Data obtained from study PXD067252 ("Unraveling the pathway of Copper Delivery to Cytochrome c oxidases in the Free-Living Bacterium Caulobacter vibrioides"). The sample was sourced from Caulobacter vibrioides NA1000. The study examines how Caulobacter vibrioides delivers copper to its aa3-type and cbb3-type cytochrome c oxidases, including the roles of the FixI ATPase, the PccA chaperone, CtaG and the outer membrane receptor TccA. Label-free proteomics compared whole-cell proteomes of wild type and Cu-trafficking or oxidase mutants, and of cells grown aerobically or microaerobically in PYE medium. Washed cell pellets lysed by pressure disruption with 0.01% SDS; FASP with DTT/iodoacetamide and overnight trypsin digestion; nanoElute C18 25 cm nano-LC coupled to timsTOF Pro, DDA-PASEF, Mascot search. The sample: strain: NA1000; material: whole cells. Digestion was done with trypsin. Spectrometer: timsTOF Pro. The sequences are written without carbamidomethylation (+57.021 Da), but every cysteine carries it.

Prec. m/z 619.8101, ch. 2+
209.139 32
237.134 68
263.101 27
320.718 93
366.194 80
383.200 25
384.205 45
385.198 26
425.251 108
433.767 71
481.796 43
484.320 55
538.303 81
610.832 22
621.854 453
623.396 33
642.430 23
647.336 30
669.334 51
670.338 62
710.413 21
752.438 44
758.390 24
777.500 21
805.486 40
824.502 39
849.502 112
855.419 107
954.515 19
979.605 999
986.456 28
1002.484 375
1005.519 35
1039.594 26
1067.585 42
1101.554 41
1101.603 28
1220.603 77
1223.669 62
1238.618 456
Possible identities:
1) HVFWMYTVR (prob. 99%)
PTMs: none; Formula: C60H83N15O12S; Theoretical neutral mass: 1237.6066 Da; Matched intensity: 33%; Backbone bonds with an ion: 5 of 8; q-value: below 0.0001; Protein: GDP-perosamine synthase (per, Q9A9H3); Protein positions: 283-291; Protein's organism: Caulobacter vibrioides; Measured neutral mass: 1237.606 Da
Peak identities: a2 209.139 | b2 237.134 | b3-H2O 366.194 | b3 384.205 | y4 538.303 | y5 669.334 | y6 855.419 | y7 1002.484 | y8 1101.554 | p 1238.618